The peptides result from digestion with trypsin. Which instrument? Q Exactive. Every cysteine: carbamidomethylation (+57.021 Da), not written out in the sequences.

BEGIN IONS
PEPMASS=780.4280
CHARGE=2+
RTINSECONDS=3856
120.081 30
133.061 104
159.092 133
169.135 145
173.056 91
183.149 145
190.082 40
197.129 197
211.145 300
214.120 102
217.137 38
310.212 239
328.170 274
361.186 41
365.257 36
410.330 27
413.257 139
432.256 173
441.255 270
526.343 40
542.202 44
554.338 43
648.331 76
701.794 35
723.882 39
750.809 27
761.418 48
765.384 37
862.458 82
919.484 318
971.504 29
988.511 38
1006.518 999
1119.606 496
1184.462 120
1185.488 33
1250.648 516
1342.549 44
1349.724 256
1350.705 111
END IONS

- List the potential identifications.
  LPVMISGTITDLSGR, probability 0.99

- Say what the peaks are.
  169.135 is internal PV-CO, 183.149 is a2, 197.129 is internal PV, 211.145 is b2, 310.212 is b3, 328.170 is internal PVM, 413.257 is a4, 432.256 is y4, 441.255 is b4, 526.343 is a5, 554.338 is b5, 648.331 is y6, 723.882 is y14^2, 761.418 is y7, 862.458 is y8, 919.484 is y9, 988.511 is y10-H2O, 1006.518 is y10, 1119.606 is y11, 1250.648 is y12, 1349.724 is y13

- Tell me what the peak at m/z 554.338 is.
  That's b5 at m/z 554.338, in other words the first 5 residues (LPVMI), charge 1+.

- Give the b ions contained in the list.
  b2, b3, b4 and b5.

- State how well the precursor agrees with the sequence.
  The theoretical m/z is 780.4267, which gives an error of +1.6 ppm.